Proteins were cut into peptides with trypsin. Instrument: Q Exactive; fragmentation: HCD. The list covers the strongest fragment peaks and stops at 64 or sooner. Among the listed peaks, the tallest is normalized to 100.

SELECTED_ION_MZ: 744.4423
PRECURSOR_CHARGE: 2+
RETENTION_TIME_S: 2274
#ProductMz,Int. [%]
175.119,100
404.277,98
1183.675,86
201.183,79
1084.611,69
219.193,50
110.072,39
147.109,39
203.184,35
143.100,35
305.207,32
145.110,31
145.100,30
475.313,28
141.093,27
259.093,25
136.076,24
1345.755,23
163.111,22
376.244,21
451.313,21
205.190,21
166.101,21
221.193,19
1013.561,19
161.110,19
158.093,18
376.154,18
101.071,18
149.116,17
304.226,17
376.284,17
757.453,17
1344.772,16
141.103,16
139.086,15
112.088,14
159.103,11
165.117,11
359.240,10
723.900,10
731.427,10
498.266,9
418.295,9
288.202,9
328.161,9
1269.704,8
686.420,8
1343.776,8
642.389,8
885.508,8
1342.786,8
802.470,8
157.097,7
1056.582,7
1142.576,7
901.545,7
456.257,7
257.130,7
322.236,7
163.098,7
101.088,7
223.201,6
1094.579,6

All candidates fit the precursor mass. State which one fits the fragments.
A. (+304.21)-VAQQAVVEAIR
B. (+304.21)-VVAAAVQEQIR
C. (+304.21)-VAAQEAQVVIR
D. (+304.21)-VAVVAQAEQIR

(+304.21)-VAQQAVVEAIR (A). b and y ions matched: 13 for A, 4 for B, 6 for C and 6 for D.

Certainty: 0.99
Marked peaks:
- 175.119: y1+
- 404.277: b1+
- 1183.675: b9-NH3+
- 1084.611: y10+
- 475.313: b2+
- 1013.561: y9+
- 158.093: y1-NH3+
- 101.071: immonium Q
- 376.284: a1+
- 757.453: y7+
- 112.088: immonium R-NH3
- 359.240: y3+
- 731.427: b4+
- 288.202: y2+
- 328.161: int AQQ
- 686.420: y6+
- 885.508: y8+
- 802.470: b5+
- 901.545: b6+